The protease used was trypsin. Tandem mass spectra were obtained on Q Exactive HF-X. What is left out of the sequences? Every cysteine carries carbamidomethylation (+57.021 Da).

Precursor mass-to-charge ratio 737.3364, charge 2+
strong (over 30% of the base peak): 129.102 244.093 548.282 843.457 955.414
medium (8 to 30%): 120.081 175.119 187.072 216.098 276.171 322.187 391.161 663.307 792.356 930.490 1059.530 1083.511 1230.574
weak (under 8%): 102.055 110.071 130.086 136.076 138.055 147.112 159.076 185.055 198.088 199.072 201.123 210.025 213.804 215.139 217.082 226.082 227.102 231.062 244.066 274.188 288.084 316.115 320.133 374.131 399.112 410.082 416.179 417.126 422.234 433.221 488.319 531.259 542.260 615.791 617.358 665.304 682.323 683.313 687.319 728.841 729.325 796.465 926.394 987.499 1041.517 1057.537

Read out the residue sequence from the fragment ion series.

Precursor: m/z 737.3364; charge: 2+; neutral mass: 1472.658 Da.

The y series goes from the C-terminus, and its starting value is water plus a proton (19.018):
y1 175.119: +156.101 = R
y2 322.187: +147.068 = F
y4 548.282: +226.095 = maybe E + P; order not shown
y5 663.307: +115.025 = D
y6 792.356: +129.049 = E
y7 955.414: +163.058 = Y
y8 1083.511: +128.097 = K
y9 1230.574: +147.063 = F
From the final y ion to the full peptide (MH+): 243.09 = maybe D + Q, or E + N, or G + W; order not shown

b series, N-terminal residue first, counted from a proton (1.007):
b2 244.093: +243.086 = maybe D + Q, or E + N, or G + W; order not shown
b3 391.161: +147.068 = F
b5 682.323: +291.162 = maybe K + Y; order not shown
b7 926.394: +244.071 = maybe D + E, or M(+15.99) + P; order not shown

Putting the steps together: (243.086 Da)FKYED(226.095 Da)FR. This is not a full sequence.

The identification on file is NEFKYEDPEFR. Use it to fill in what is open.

NE weighs 243.086, for the gap of 243.086.
PE weighs 226.095, for the gap of 226.095.
Peptide mass: 1472.657 Da (calculated).

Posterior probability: 0.99
Peak identities: imm E (102.055), imm F (120.081), imm Y (136.076), y1 (175.119), a2 (216.098), b2-H2O (226.082), internal PE (227.102), b2 (244.093), internal FK (276.171), y2 (322.187), b3-NH3 (374.131), b3 (391.161), y3-H2O (433.221), y4-NH3 (531.259), y8^2 (542.260), y4 (548.282), y9^2 (615.791), y5 (663.307), b5 (682.323), y6 (792.356), b7 (926.394), y7 (955.414), y8 (1083.511), y9 (1230.574)